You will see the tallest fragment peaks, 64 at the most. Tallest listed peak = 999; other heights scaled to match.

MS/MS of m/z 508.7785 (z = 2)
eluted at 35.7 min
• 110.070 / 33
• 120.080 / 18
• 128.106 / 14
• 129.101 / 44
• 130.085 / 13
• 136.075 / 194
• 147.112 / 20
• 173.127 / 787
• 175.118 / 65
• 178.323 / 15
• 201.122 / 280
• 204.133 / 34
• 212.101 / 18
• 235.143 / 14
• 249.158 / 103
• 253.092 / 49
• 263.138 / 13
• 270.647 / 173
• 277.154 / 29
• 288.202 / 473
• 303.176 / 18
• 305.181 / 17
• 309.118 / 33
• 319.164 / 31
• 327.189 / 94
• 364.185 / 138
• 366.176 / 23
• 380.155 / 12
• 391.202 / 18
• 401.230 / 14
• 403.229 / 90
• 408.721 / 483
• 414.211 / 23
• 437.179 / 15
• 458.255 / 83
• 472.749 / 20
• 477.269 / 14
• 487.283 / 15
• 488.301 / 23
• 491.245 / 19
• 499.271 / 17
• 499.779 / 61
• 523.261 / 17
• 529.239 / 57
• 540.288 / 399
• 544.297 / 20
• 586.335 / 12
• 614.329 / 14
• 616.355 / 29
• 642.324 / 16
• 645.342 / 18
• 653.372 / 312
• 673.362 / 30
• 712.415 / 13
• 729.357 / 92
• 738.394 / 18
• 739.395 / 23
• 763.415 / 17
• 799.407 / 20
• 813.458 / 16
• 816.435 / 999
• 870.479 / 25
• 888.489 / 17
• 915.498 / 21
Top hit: TVYLHDLR [99%]
Elemental formula: C46H73N13O13 | Monoisotopic mass: 1015.5451 Da | Precursor error: -2.6 ppm | Explained intensity: 88% | Backbone bonds with an ion: 7 of 7 | Neutral mass: 1015.542 Da | Order not fixed by the main ion series: none
Peak annotations: immonium H (110.070) | immonium Y (136.075) | a2 (173.127) | y1 (175.118) | b2 (201.122) | int VY-CO (235.143) | int YL-CO (249.158) | int HD (253.092) | int VY (263.138) | y4 2+ (270.647) | int YL (277.154) | y2 (288.202) | y5 2+ (327.189) | b3 (364.185) | int LHD (366.176) | y3 (403.229) | y6 2+ (408.721) | int YLH (414.211) | y7 2+ (458.255) | b4 (477.269) | y4-NH3 (523.261) | int YLHD (529.239) | y4 (540.288) | a5 (586.335) | b5 (614.329) | y5 (653.372) | b6 (729.357) | y6-NH3 (799.407) | y6 (816.435) | y7 (915.498)

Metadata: The study's record names Yarrowia lipolytica and Rhodotorula toruloides. Experimental condition: strain: IFO0880; material: cells; method: label-free data-dependent acquisition, Orbitrap Fusion Lumos. Proteins were digested with trypsin. Ions fragmented via HCD.